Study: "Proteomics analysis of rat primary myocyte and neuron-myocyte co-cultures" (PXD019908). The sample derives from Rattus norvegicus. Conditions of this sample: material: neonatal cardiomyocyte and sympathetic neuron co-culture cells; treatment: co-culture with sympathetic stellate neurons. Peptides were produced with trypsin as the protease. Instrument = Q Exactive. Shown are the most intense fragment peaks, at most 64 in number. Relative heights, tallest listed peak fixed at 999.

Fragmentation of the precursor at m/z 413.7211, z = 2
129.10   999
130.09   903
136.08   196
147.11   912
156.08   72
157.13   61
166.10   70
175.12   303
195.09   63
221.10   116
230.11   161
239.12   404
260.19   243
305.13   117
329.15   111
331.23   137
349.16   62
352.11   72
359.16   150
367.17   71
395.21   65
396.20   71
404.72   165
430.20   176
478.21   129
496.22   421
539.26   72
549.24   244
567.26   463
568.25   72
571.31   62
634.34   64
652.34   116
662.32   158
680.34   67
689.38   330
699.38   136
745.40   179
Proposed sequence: HTQEALK
Estimated confidence: 0.90
Modified residues: none; Formula: C35H59N11O12; Precursor error: -8.2 ppm; Bond coverage: 6 of 6; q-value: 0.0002; Neutral mass: 825.428 Da; Residues whose order the peaks leave open: none
Marked peaks: y1-18 (129.10) | y1-17 (130.09) | y1 (147.11) | b2-18 (221.10) | TQ internal (230.11) | b2 (239.12) | y2 (260.19) | QEA internal (329.15) | y3 (331.23) | b3-18 (349.16) | TQE internal (359.16) | b3 (367.17) | precursor-18(2+) (404.72) | TQEA internal (430.20) | b4-18 (478.21) | b4 (496.22) | a5 (539.26) | b5-18 (549.24) | b5 (567.26) | y5-17 (571.31) | a6 (652.34) | b6-18 (662.32) | b6 (680.34) | y6 (689.38)